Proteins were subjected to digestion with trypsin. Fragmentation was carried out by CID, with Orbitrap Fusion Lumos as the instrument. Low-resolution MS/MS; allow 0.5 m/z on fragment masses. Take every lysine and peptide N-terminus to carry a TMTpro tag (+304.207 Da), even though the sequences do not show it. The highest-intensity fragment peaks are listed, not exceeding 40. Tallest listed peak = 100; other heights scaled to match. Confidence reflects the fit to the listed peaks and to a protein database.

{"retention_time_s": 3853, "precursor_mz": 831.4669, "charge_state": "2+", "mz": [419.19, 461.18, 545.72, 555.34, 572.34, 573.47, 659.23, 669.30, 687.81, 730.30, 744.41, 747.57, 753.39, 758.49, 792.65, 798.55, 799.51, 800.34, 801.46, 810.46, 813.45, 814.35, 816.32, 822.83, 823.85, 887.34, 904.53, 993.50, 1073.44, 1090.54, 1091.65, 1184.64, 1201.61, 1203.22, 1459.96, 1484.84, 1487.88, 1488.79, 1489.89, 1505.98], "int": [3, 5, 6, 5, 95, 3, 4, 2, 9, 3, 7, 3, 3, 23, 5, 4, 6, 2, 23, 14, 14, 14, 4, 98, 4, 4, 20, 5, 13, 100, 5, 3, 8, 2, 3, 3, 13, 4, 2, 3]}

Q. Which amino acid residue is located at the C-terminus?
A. R, arginine.

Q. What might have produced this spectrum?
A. RQSVEADINGLR
Posterior probability: 0.99

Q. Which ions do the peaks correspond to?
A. {"572.34": "y5", "1073.44": "y10", "1201.61": "y11", "461.18": "b1", "904.53": "b5", "1090.54": "b7", "687.81": "b10++", "1487.88": "b11", "555.34": "y5-NH3", "669.30": "y6-H2O", "1184.64": "y11-NH3", "659.23": "b3-NH3", "747.57": "a4", "758.49": "y7 or b4-NH3", "822.83": "prec-H2O++", "573.47": "y5 iso1", "1091.65": "b7 iso1", "1488.79": "b11 iso1"}

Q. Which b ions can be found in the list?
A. b1, b5, b7, b10 and b11.

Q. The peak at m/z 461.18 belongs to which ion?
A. The peak at m/z 461.18 comes from b1, that is, the first residue (R), charge 1+.